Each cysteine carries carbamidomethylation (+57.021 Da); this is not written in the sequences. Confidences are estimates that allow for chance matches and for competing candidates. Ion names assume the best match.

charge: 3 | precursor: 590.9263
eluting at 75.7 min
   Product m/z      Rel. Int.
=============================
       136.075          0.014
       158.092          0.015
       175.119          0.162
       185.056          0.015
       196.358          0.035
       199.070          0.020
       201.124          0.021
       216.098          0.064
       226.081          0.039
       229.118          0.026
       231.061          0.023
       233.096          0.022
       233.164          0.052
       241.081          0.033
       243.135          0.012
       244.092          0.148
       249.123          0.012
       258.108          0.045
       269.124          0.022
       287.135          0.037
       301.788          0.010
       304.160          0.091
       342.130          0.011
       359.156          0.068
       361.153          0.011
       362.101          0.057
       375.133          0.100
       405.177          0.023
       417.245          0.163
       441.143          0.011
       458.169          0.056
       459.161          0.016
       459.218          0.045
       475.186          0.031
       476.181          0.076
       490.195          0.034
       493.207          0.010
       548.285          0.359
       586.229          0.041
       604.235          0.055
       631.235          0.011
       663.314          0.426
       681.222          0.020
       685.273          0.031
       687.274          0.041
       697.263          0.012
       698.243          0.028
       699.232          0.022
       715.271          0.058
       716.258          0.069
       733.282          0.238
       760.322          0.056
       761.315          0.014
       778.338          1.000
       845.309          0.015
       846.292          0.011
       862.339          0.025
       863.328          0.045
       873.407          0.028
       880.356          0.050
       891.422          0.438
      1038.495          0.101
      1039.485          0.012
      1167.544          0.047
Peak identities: [(175.119, "y1 +R"), (304.160, "y2 +E"), (417.245, "y3 +I"), (548.285, "y4 +M"), (663.314, "y5 +D"), (778.338, "y6 +D"), (891.422, "y7 +I"), (1038.495, "y8 +F"), (1167.544, "y9 +E"), (244.092, "b2 +NE"), (375.133, "b3 +M"), (476.181, "b4 +T"), (604.235, "b5 +Q"), (733.282, "b6 +E"), (880.356, "b7 +F"), (158.092, "y1-NH3"), (287.135, "y2-NH3"), (760.322, "y6-H2O"), (761.315, "y6-NH3"), (873.407, "y7-H2O"), (226.081, "b2-H2O"), (458.169, "b4-H2O"), (586.229, "b5-H2O"), (715.271, "b6-H2O"), (716.258, "b6-NH3"), (862.339, "b7-H2O"), (863.328, "b7-NH3"), (216.098, "a2"), (201.124, "int ID-CO"), (229.118, "int ID"), (231.061, "int DD"), (233.096, "int MT"), (243.135, "int IE"), (258.108, "int QE"), (359.156, "int TQE"), (361.153, "int MTQ"), (362.101, "int DDM"), (405.177, "int QEF"), (475.186, "int IDDM"), (490.195, "int EMTQ")]
Top hit: NEMTQEFIDDMIER
Probability: 0.99
Other contenders: n/a
Mods: none
Share of listed intensity explained: 90%
Bonds covered: 12 of 13
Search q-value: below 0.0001
Measured neutral mass: 1769.757 Da

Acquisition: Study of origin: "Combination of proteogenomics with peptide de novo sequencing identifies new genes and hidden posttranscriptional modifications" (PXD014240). The sample derives from Sordaria macrospora. The sample: strain: R19027 (wild type); genotype: wild type; genome: PRJNA391581; material: mycelium; time: 7 days; medium: BMM liquid medium; method: trypsin digestion, pH 8. The digestion used trypsin.